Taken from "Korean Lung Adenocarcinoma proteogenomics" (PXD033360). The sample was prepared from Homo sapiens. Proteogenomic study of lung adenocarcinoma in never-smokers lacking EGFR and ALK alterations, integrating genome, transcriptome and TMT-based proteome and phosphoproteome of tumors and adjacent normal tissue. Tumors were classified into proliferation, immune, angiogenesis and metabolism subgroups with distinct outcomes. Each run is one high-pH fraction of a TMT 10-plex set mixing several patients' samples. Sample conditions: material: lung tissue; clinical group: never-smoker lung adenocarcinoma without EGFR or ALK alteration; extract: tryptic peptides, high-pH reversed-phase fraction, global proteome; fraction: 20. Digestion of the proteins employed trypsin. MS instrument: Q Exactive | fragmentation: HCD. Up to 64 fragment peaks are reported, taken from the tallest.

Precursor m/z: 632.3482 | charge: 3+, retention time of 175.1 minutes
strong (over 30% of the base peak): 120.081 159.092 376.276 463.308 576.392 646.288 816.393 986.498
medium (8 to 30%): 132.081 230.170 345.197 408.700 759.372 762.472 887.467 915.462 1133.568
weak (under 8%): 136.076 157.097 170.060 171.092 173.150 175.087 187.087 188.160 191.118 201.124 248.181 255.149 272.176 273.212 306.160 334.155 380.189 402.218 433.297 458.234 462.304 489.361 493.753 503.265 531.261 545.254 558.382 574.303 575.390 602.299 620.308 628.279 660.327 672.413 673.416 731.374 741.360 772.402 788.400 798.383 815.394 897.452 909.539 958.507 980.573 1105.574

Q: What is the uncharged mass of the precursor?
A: 1894.023 Da, i.e. (m/z − 1.00728) × 3.

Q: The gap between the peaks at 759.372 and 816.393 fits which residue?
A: The step is 57.021; glycine (G) has residue mass 57.021 and matches it.

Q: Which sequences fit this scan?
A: [+229.1629]-N[+0.9840]GEDLGVAFWISK[+229.1629] - very strong

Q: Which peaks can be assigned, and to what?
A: imm. F = 120.081, internal GV = 157.097, imm. W = 159.092, internal IS = 201.124, cleaved tag = 230.170, internal FW-CO = 306.160, internal FW = 334.155, b1 = 345.197, y1 = 376.276, b2 = 402.218, y2 = 463.308, a3 = 503.265, b3 = 531.261, y3-H2O = 558.382, y3 = 576.392, b4-H2O = 628.279, b4 = 646.288, a5 = 731.374, b5-H2O = 741.360, b5 = 759.372, y4 = 762.472, a6 = 788.400, b6-H2O = 798.383, b6 = 816.393, a7 = 887.467, b7-H2O = 897.452, y5 = 909.539, b7 = 915.462, a8 = 958.507, y6 = 980.573, b8 = 986.498, a9 = 1105.574, b9 = 1133.568

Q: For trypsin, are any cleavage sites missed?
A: Count: 0.